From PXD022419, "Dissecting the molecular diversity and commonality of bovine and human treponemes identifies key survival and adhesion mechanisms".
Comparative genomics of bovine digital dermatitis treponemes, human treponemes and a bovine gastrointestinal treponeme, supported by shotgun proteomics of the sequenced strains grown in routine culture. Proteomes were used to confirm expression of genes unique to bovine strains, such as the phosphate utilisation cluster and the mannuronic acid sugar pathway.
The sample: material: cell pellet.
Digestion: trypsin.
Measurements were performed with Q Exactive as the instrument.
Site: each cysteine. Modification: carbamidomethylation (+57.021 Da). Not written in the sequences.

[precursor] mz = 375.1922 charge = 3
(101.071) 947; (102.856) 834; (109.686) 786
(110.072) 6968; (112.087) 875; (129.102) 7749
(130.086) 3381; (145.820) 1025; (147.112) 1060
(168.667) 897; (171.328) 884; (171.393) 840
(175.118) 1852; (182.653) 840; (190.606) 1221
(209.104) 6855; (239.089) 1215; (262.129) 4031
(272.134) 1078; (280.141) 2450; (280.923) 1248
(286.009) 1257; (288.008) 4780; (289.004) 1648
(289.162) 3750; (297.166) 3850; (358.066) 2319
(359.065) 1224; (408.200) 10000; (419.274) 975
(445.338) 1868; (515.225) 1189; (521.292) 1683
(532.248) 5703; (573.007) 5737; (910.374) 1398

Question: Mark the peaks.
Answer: 175.118 [y(1)]; 289.162 [y(2)]; 532.248 [y(4)]; 209.104 [b(2)]; 280.141 [b(3)]; 408.200 [b(4)]; 272.134 [y(2)-NH3]; 515.225 [y(4)-NH3]; 262.129 [b(3)-H2O]; 101.071 [immonium Q]; 110.072 [immonium H]; 112.087 [immonium R-NH3]

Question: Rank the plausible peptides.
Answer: HAAQLANENR (very strong)

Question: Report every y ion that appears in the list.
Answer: y1, y2 and y4.

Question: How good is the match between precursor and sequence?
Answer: Taking 375.1916 as the calculated m/z, the error equals +1.6 ppm.

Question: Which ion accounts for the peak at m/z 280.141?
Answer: That peak, m/z 280.141, is b(3): the first 3 residues (HAA), charge 1+.

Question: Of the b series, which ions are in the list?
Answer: b2, b3 and b4.